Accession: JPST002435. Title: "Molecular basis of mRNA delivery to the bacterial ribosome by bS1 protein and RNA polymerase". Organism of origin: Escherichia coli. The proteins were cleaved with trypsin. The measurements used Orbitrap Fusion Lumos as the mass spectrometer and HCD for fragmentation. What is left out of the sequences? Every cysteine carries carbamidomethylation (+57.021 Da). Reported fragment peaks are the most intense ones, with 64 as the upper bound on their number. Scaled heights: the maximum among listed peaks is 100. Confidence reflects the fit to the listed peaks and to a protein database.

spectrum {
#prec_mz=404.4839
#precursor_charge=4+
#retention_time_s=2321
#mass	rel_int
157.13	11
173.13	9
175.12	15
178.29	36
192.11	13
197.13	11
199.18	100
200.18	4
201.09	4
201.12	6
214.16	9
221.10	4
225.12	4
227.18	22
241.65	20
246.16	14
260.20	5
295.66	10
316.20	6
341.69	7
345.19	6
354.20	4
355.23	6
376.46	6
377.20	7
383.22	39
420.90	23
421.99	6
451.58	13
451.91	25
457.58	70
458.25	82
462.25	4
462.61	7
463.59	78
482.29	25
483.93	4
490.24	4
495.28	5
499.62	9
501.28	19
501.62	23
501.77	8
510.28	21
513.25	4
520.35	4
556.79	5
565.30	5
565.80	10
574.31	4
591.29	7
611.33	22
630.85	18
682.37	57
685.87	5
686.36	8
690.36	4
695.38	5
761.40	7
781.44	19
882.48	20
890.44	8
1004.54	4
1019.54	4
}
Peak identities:
175.12	y1 +R
246.16	y2 +A
383.22	y3 +H
192.11	y3^2+
482.29	y4 +V
241.65	y4^2+
611.33	y5 +E
682.37	y6 +A
341.69	y6^2+
781.44	y7 +V
882.48	y8 +T
1019.54	y9 +H
510.28	y9^2+
574.31	y10^2+ +Q
630.85	y11^2+ +I
420.90	y11^3+
463.59	y12^3+ +Q
501.28	y13^3+ +I
227.18	b2 +LI
355.23	b3 +Q
565.30	y10-18^2+
685.87	y12-18^2+
686.36	y12-17^2+
199.18	a2
173.13	internal TV-28
201.09	internal AE
201.12	internal TV
501.62	y13^3+ 13C
Rank 1: LIQIQHTVAEVHAR, 99%
Formula: C71H119N23O20
Share of listed intensity explained: 59%
Backbone bonds with an ion: 13 of 13
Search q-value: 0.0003
Species: Escherichia coli